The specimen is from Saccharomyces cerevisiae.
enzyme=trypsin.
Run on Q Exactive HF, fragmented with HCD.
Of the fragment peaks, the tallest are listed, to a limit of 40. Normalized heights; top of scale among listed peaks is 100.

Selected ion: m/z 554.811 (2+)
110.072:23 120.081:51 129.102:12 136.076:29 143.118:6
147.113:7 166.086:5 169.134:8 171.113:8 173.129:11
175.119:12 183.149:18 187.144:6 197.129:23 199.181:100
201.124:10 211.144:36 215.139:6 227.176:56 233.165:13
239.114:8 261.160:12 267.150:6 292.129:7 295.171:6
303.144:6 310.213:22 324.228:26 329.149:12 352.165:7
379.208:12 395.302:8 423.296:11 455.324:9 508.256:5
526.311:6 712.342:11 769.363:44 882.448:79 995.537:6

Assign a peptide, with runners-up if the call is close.
IILGGFEGFR
Chance of being right: 0.99
Could also be: none

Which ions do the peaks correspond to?
199.181 -> a2; 882.448 -> y8; 227.176 -> b2; 120.081 -> F immonium; 769.363 -> y7; 379.208 -> y3; 175.119 -> y1; 712.342 -> y6; 171.113 -> internal LG; 143.118 -> internal LG-28; 995.537 -> y9; 508.256 -> y4